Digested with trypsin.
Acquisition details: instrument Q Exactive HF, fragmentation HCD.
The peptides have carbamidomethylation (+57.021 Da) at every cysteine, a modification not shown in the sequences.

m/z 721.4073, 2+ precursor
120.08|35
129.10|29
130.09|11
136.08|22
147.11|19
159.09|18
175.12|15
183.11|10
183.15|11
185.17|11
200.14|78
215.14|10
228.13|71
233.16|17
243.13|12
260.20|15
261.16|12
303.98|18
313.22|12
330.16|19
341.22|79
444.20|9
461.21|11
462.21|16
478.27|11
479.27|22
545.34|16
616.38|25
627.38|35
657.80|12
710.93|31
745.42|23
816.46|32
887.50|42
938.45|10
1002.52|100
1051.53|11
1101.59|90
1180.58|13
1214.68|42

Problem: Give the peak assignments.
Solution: 175.12: y1, 200.14: a2, 228.13: b2, 313.22: a3, 341.22: b3, 545.34: y5, 616.38: y6, 745.42: y7, 816.46: y8, 887.50: y9, 1002.52: y10, 1101.59: y11, 1214.68: y12

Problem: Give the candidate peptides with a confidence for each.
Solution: NLLVDAAEAGLLSR
Est. probability: 99%
Alternative assignments: none

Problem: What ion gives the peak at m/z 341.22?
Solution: What appears at m/z 341.22 is b3, namely the first 3 residues (NLL), charge 1+.

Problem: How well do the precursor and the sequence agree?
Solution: Calculated m/z: 721.4041; error: +4.4 ppm.